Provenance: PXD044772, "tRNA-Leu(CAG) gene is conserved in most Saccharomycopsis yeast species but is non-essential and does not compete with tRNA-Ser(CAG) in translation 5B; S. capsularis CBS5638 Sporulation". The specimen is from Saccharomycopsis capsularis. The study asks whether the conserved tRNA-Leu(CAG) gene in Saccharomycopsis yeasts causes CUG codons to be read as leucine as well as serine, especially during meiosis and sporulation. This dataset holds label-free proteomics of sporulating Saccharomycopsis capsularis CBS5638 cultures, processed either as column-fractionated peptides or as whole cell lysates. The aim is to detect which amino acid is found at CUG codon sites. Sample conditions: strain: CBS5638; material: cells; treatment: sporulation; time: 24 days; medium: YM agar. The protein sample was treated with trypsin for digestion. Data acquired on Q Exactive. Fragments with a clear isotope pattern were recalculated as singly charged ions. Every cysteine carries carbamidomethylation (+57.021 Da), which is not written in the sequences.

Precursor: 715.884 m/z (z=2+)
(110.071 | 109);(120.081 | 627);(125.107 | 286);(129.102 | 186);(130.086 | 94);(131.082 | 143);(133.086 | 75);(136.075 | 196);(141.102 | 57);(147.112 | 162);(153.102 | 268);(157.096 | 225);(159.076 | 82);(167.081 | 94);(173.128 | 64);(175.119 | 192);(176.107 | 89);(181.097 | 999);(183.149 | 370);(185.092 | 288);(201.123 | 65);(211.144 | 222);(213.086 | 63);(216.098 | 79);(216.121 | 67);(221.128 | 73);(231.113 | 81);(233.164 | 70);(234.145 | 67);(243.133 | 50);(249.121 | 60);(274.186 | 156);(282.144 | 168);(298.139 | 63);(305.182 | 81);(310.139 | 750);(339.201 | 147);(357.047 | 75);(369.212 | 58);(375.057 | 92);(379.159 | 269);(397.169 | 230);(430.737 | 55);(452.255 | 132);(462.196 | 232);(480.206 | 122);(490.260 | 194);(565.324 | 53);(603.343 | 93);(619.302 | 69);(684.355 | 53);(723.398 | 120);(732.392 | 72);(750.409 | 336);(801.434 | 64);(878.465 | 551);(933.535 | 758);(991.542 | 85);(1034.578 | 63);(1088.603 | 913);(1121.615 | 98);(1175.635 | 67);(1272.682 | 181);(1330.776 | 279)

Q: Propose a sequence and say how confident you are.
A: SAPSPIQFLSEVR, probability 99%

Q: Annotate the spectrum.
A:
- y1 +R, 175.119
- y2 +V, 274.186
- y4 +SE, 490.260
- y5 +L, 603.343
- y6 +F, 750.409
- y7 +Q, 878.465
- y8 +I, 991.542
- y9 +P, 1088.603
- y10 +S, 1175.635
- y11 +P, 1272.682
- b2 +SA, 159.076
- y6-18, 732.392
- y7-18(2+), 430.737
- a2, 131.082
- int. PSP, 282.144
- int. PIQ, 339.201
- imm. F, 120.081

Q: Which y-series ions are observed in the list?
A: y1, y2, y4, y5, y6, y7, y8, y9, y10 and y11.